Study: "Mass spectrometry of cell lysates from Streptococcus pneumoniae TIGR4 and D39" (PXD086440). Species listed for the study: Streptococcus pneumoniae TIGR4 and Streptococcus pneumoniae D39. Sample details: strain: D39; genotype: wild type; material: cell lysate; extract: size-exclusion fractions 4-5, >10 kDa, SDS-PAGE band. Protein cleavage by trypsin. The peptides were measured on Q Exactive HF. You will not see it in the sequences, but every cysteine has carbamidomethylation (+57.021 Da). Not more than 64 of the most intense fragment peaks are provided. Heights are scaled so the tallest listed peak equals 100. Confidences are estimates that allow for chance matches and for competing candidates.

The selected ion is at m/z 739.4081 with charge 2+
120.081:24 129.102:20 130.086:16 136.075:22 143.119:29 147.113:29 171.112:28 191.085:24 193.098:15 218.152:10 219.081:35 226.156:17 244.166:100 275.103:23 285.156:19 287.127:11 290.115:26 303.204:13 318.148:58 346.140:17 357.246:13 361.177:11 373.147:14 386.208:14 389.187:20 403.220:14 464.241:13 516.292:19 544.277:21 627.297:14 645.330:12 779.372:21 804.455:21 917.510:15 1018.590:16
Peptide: AVM(+15.99)AATLGNLYIPK (0.99)
Molecular formula: C67H112N16O19S; Theoretical neutral mass: 1476.8010 Da; Explained intensity: 64%; Bonds covered: 8 of 13; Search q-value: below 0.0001; Source protein: Ornithine carbamoyltransferase (arcB, Q04I25); Protein positions: 324-337; Organism: Streptococcus pneumoniae; Observed mass: 1476.802 Da; Residues the ladder does not order: A1-V2, T6-L7, G8-Y11
Fragment matches:
129.102 → y1-H2O+
130.086 → y1-NH3+
136.075 → immonium Y
143.119 → a2+
147.113 → y1+
171.112 → b2+
191.085 → int. M(+15.99)A-CO
219.081 → int. M(+15.99)A
226.156 → y2-H2O+
244.166 → y2+
285.156 → int. LGN
290.115 → int. M(+15.99)AA
318.148 → b3+
357.246 → y3+
389.187 → b4+
804.455 → y7+
1018.590 → y9+